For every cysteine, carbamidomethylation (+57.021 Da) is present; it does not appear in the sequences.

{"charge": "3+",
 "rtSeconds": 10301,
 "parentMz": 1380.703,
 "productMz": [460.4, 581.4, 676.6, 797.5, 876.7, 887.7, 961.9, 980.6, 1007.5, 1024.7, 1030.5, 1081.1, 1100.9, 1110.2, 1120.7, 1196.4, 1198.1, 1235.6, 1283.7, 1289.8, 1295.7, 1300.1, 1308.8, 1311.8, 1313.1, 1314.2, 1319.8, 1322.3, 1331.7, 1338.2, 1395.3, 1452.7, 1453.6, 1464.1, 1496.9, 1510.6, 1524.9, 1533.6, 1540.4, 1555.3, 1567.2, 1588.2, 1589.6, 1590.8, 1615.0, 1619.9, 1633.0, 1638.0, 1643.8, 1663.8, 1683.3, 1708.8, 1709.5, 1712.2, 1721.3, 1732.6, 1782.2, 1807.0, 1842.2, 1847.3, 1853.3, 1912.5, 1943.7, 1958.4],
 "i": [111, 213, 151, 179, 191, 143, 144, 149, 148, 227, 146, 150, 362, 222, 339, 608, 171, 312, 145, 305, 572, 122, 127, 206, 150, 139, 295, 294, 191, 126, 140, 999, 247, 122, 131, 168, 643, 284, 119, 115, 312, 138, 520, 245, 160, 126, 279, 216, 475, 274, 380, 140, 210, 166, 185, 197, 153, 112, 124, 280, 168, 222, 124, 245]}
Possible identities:
* AALPSHVVTMLDNFPTN[Deamidated]LHPMSQLSAAVTALNSESTFAR	35%
* AALPSHVVTMLDN[Deamidated]FPTNLHPMSQLSAAVTALNSESTFAR	30%
* AALPSHVVTMLDNFPTNLHPMSQ[Deamidated]LSAAVTALNSESTFAR	15%
* AALPSHVVTMLDNFPTNLHPMSQLSAAVTALNSESTFAR at M+1	10%
Protein match: Citrate synthase, mitochondrial (CS, Q29RK1); Organism: Bos taurus; Precursor neutral mass: 4139.087 Da
Assignments (first sequence):
mz,ion
581.4,y5
676.6,b7
797.5,y7
876.7,b9
1007.5,b10 or y9-17
1024.7,y9
1030.5,b19(2+)
1120.7,b11
1196.4,y11
1235.6,b12
1295.7,y12
1308.8,b24(2+)
1331.7,b13-18
1464.1,b28-18(2+)
1496.9,b14
1510.6,y28(2+)
1524.9,y15
1567.2,y29(2+)
1619.9,y16-18
1633.0,y30(2+)
1638.0,y16
1683.3,y31(2+)
1842.2,y34-18(2+)

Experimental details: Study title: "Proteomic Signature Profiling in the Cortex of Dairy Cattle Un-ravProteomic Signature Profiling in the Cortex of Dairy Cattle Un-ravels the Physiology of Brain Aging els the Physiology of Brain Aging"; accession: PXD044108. The sample originates from Bos taurus. Recorded for this sample: material: brain cortex; health: healthy; treatment: aged (16-24 years). The enzyme used for digestion was trypsin. How were the spectra acquired? On LTQ Orbitrap, using CID. Fragment tolerance: 0.5 m/z.